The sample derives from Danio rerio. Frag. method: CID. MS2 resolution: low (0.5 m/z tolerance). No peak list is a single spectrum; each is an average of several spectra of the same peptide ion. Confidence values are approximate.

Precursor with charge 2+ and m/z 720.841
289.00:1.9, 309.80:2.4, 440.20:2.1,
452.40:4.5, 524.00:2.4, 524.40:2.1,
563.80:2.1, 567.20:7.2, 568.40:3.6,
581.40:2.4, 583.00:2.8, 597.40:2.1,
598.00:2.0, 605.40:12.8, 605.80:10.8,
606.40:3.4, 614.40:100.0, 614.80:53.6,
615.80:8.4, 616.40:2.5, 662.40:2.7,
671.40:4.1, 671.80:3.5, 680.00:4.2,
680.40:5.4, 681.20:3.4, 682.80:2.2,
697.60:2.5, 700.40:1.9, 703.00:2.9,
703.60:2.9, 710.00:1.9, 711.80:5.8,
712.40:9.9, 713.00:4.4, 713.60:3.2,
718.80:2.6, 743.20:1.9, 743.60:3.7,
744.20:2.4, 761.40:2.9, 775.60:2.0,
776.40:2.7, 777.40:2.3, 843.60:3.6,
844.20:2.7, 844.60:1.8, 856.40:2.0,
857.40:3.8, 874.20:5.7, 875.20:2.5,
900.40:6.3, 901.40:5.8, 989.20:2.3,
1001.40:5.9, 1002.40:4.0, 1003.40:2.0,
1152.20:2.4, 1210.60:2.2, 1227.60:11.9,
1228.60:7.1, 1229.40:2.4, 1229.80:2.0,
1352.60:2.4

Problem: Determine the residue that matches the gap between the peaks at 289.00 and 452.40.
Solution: A residue mass of 163.06, that of tyrosine (Y), matches the observed gap of 163.40.

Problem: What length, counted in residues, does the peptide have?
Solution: It has 12 residues.

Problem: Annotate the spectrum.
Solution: y2 +NR at 289.00, y3 +Y at 452.40, y4 +D at 567.20, y5 +I at 680.40, y7 +GY at 900.40, y8 +T at 1001.40, y10 +PE at 1227.60, y10++ at 614.40, y11++ +N at 671.40, b4 at 440.20, b7 +TGY at 761.40, y10-NH3 at 1210.60, y10-H2O++ at 605.40, b5-NH3 at 524.40, b8-H2O at 856.40, b8-NH3 at 857.40, y8 13C at 1002.40, y10 13C at 1228.60

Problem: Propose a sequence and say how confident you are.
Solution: {"VNPETGYIDYNR": "high, 99%"}

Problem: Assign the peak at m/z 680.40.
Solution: m/z 680.40 corresponds to y5, i.e. the last 5 residues (IDYNR), charge 1+.

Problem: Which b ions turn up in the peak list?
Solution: b4 and b7.

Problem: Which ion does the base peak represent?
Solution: The peak at m/z 614.40 comes from y10++, that is, the last 10 residues (PETGYIDYNR), charge 2+.